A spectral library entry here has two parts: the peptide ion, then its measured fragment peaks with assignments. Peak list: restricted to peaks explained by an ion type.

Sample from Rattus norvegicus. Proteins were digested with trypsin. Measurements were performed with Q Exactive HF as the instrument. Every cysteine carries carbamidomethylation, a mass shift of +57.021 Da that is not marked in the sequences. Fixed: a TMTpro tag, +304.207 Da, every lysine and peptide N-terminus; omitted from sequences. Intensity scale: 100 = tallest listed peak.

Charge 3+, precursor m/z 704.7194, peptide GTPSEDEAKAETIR
(175.119,8)[y1] (305.214,4)[whole tag] (362.236,3)[b1]
(389.251,4)[y3] (435.288,2)[a2] (463.284,7)[b2]
(589.330,3)[y5] (647.368,2)[b4] (891.437,8)[b6]
(1020.479,3)[b7] (1092.670,5)[y7] (1221.710,15)[y8]
(1336.741,4)[y9] (1523.821,4)[b9] (1594.865,2)[b10]
(1649.866,22)[y12] (1723.897,3)[b11] (1750.915,4)[y13]
(1807.936,5)[b12-17] (1824.948,2)[b12] (2112.142,100)[precursor]
Reliability: 0.99

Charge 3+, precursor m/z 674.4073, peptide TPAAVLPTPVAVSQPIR
(143.118,1)[int AV-28] (169.134,14)[int PV-28] (171.113,12)[int AV]
(175.119,4)[y1] (181.097,3)[int PT-18] (183.149,2)[int LP-28]
(197.128,8)[int PV] (199.108,8)[int PT] (211.144,2)[int LP]
(240.134,1)[int PAA] (268.166,9)[int PVA] (305.214,2)[whole tag]
(312.192,1)[int LPT] (339.203,1)[int QPI] (367.234,3)[int PVAV]
(368.229,5)[y3-17] (378.267,2)[a1] (385.256,5)[y3]
(395.229,1)[int PTPV] (406.262,29)[b1] (466.266,2)[int PTPVA]
(513.315,2)[y4] (546.357,1)[a3] (574.352,27)[b3]
(582.323,2)[int PVAVSQ] (600.346,15)[y5] (617.395,5)[a4]
(645.389,98)[b4] (699.415,16)[y6] (716.463,7)[a5]
(744.458,81)[b5] (770.452,45)[y7] (829.547,2)[a6]
(857.541,30)[b6] (869.520,15)[y8] (949.551,2)[y9-17]
(966.573,81)[y9] (1049.609,2)[y10-18] (1055.643,2)[b8]
(1067.621,11)[y10] (1146.662,17)[y11-18] (1164.673,100)[y11]
(1277.758,4)[y12]
Reliability: 0.99

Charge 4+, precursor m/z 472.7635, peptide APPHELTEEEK
(110.071,100)[H immonium] (226.163,3)[y1^2] (281.680,3)[y2-18^2]
(305.214,50)[whole tag] (348.257,2)[a1] (376.251,34)[b1]
(451.320,40)[y1] (562.352,8)[y2-18] (570.357,7)[b3]
(580.360,11)[y2] (581.315,3)[b8-18^2] (679.421,14)[a4]
(707.416,32)[b4] (808.463,6)[a5] (836.458,43)[b5]
(949.542,7)[b6] (1032.580,16)[b7-18] (1050.590,3)[b7]
Reliability: 0.99

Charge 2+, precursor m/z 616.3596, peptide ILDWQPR
(112.087,3)[R-17 immonium] (158.092,4)[y1-17] (159.092,12)[W immonium]
(175.119,7)[y1] (255.145,23)[y2-17] (272.172,15)[y2]
(305.214,6)[whole tag] (390.304,6)[a1] (400.230,2)[y3]
(418.299,13)[b1] (531.383,6)[b2] (586.310,100)[y4]
(646.410,43)[b3] (684.310,2)[y5-17] (701.336,5)[y5]
(804.493,4)[a4] (814.420,9)[y6] (832.489,7)[b4]
(932.551,3)[a5] (960.547,7)[b5] (1231.710,78)[precursor]
Reliability: 0.99

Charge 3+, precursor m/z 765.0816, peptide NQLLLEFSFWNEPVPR
(120.081,38)[F immonium] (159.092,18)[W immonium] (169.134,2)[int PV-28]
(175.119,5)[y1] (197.128,1)[int PV] (199.181,3)[int LL-28]
(207.113,3)[int FS-28] (215.139,3)[int LE-28] (227.175,3)[int LL]
(235.108,2)[int FS] (243.134,9)[int LE] (244.093,2)[int NE]
(255.145,14)[y2-17] (272.172,22)[y2] (301.130,3)[int WN]
(305.214,2)[whole tag] (306.160,2)[int FW-28] (334.155,2)[int FW]
(341.146,1)[int NEP] (356.218,2)[int LLE] (371.240,1)[y3]
(419.258,9)[b1] (430.172,3)[int WNE] (448.199,1)[int FWN]
(451.266,2)[y4-17] (468.293,40)[y4] (519.321,7)[a2]
(547.316,70)[b2] (577.240,1)[int FWNE] (579.325,3)[y5-18]
(597.335,10)[y5] (632.406,7)[a3] (643.373,1)[b3-17]
(660.400,97)[b3] (694.351,3)[y6-17] (711.379,30)[y6]
(745.489,6)[a4] (756.458,2)[b4-17] (773.484,100)[b4]
(858.573,2)[a5] (880.432,3)[y7-17] (886.568,33)[b5]
(897.458,43)[y7] (987.616,2)[a6] (1015.611,28)[b6]
(1027.502,2)[y8-17] (1044.526,29)[y8] (1113.548,1)[y9-18]
(1114.535,3)[y9-17] (1131.559,38)[y9] (1162.679,4)[b7]
(1231.700,9)[b8-18] (1249.714,3)[b8] (1260.608,4)[y10-18]
(1278.627,32)[y10] (1378.771,3)[b9-18] (1389.656,6)[y11-18]
(1407.670,21)[y11] (1502.735,2)[y12-18] (1520.755,14)[y12]
(1582.859,2)[b10] (1633.837,2)[y13]
Reliability: 0.99